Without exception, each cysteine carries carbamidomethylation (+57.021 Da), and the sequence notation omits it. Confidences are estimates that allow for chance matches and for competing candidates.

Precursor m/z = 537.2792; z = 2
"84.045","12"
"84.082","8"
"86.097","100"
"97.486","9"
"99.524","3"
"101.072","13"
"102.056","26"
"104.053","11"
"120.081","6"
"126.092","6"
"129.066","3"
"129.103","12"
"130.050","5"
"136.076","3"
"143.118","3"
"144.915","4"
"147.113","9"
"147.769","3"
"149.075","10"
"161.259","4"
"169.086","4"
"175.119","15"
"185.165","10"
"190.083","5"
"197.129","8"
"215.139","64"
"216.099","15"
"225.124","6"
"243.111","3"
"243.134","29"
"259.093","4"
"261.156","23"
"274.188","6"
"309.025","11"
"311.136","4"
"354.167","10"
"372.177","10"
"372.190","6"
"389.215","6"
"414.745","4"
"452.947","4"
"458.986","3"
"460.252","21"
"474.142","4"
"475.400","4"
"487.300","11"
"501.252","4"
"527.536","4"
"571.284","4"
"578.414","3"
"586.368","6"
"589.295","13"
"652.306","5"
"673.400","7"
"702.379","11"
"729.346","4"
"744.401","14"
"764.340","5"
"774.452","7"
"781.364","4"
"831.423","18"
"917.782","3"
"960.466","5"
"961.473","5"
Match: LEELEAQGGK 0.99
Mass error: +3.5 ppm
Matched intensity: 63%
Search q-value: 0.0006
Observed mass: 1072.544 Da
Explained peaks:
"84.045","12" "Imm-E-H2O"
"84.082","8" "Imm-K-NH3"
"86.097","100" "Imm-L/I"
"97.486","9" "?"
"99.524","3" "?"
"101.072","13" "Imm-Q"
"102.056","26" "Imm-E"
"104.053","11" "?"
"120.081","6" "?"
"126.092","6" "?"
"129.066","3" "?"
"129.103","12" "y1-H2O"
"130.050","5" "?"
"136.076","3" "?"
"143.118","3" "?"
"144.915","4" "?"
"147.113","9" "y1"
"147.769","3" "?"
"149.075","10" "?"
"161.259","4" "?"
"169.086","4" "?"
"175.119","15" "?"
"185.165","10" "?"
"190.083","5" "?"
"197.129","8" "?"
"215.139","64" "a2"
"216.099","15" "?"
"225.124","6" "b2-H2O"
"243.111","3" "internal-QGG"
"243.134","29" "b2"
"259.093","4" "internal-EE"
"261.156","23" "y3"
"274.188","6" "?"
"309.025","11" "?"
"311.136","4" "?"
"354.167","10" "b3-H2O"
"372.177","10" "b3"
"372.190","6" "y4-NH3"
"389.215","6" "y4"
"414.745","4" "?"
"452.947","4" "?"
"458.986","3" "?"
"460.252","21" "y5"
"474.142","4" "?"
"475.400","4" "?"
"487.300","11" "?"
"501.252","4" "?"
"527.536","4" "?"
"571.284","4" "y6-H2O"
"578.414","3" "?"
"586.368","6" "?"
"589.295","13" "y6"
"652.306","5" "?"
"673.400","7" "?"
"702.379","11" "y7"
"729.346","4" "?"
"744.401","14" "?"
"764.340","5" "?"
"774.452","7" "?"
"781.364","4" "?"
"831.423","18" "y8"
"917.782","3" "?"
"960.466","5" "y9"
"961.473","5" "y9+i"

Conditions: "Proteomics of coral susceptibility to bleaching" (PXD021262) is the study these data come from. The sample: organism: Montipora capitata; material: coral tissue and skeletal matrix. Proteolysis: trypsin. Acquisition details: instrument Q Exactive, fragmentation HCD.